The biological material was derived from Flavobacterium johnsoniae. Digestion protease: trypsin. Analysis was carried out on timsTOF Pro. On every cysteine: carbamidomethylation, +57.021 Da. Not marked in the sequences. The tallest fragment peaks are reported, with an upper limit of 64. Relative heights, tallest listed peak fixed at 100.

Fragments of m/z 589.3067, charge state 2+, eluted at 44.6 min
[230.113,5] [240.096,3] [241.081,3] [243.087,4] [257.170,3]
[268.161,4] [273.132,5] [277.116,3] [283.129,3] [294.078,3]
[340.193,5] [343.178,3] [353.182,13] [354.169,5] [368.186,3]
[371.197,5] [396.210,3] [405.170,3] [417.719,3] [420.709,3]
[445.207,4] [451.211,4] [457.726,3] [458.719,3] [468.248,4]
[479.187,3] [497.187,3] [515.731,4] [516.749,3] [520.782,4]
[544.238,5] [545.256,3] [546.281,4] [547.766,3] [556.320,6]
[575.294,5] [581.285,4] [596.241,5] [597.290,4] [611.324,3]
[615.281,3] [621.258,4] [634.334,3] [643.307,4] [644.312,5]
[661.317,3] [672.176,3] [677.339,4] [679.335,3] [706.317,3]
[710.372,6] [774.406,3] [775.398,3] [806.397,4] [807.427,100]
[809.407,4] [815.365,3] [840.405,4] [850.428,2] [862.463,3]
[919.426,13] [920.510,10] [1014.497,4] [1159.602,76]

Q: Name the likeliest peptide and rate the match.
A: QELPLETGYK
Confidence: very high, 99%
Lower-ranked matches: none in contention

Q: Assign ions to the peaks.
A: 230.113 a2, 240.096 b2-H2O, 241.081 b2-NH3, 353.182 b3-H2O, 354.169 b3-NH3, 371.197 b3, 468.248 b4, 597.290 y5, 661.317 internal PLETGY, 710.372 b6, 807.427 y7, 850.428 b8-H2O, 920.510 y8

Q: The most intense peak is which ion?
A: The peak at m/z 807.427 is the ion y7, which here means the last 7 residues (PLETGYK), charge 1+.